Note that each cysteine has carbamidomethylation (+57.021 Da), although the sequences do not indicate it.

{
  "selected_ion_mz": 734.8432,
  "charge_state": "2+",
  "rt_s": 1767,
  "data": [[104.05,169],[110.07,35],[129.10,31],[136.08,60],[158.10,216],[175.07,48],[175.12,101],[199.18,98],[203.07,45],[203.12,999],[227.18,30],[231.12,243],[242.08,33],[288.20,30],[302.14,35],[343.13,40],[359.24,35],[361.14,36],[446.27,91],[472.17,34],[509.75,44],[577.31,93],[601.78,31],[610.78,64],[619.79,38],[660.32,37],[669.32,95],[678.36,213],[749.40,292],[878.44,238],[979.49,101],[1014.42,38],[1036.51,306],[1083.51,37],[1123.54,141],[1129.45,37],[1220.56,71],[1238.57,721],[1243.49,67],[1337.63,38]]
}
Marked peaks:
m/z 175.12: y1
m/z 288.20: y2
m/z 359.24: y3
m/z 446.27: y4
m/z 577.31: y5
m/z 678.36: y6
m/z 749.40: y7
m/z 878.44: y8
m/z 979.49: y9
m/z 1036.51: y10
m/z 1123.54: y11
m/z 1238.57: y12
m/z 619.79: y12++
m/z 1337.63: y13
m/z 669.32: y13++
m/z 231.12: b2
m/z 509.75: y10-H2O++
m/z 1220.56: y12-H2O
m/z 610.78: y12-H2O++
m/z 660.32: y13-H2O++
m/z 203.12: a2
m/z 175.07: int. N[Deamidated]S-CO
m/z 203.07: int. N[Deamidated]S
m/z 302.14: int. VN[Deamidated]S
m/z 361.14: int. N[Deamidated]SGT
m/z 104.05: imm(M)
Peptide: MVN[Deamidated]SGTEATMSAIR
Assignment confidence: very high, 99%
Molecular formula: C58H101N17O23S2
Bond coverage: 13 of 13
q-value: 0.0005
Source protein: Glutamate-1-semialdehyde 2,1-aminomutase (hemL, Q7N845)
Position in protein: 111-124
Precursor neutral mass: 1467.672 Da
Order taken from the database: none

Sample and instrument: Sample species: Photorhabdus laumondii. Proteins were proteolysed with trypsin. These spectra were measured on Q Exactive.